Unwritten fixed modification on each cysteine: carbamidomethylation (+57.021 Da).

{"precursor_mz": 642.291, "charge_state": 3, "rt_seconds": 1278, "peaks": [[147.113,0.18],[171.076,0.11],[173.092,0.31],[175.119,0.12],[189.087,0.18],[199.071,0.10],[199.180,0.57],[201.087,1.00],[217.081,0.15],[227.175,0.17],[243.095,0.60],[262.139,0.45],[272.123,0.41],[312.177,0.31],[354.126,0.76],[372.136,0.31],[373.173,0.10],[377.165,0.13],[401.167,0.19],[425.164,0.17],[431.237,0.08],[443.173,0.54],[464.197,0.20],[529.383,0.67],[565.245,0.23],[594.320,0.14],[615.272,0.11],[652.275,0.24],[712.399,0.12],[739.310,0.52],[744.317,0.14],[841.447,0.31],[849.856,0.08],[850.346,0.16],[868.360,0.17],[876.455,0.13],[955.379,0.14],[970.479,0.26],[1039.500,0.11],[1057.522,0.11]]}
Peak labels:
mz,ion
147.113,y1 +K
262.139,y2 +D
377.165,y3 +D
189.087,y3++
464.197,y4 +S
565.245,y5 +T
652.275,y6 +S
739.310,y7 +S
868.360,y8 +E
955.379,y9 +S
849.856,y15++
227.175,b2 +LL
712.399,b6
841.447,b7 +E
970.479,b8 +E
1057.522,b9 +S
850.346,y8-H2O
1039.500,b9-H2O
199.180,a2
199.071,internal ES-H2O
217.081,internal ES
Top candidate: LLAREEEESESSTSDDK, 99%
Theoretical neutral mass: 1923.8545 Da | Intensity explained: 43% | Species: Homo sapiens | Residues the ladder does not order: A3-E6

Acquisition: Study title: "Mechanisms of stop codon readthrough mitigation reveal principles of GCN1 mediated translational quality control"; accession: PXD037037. The study's record names Caenorhabditis elegans and Homo sapiens. The digest was prepared with trypsin. Instrument used: Q Exactive HF. Fragmentation used: HCD.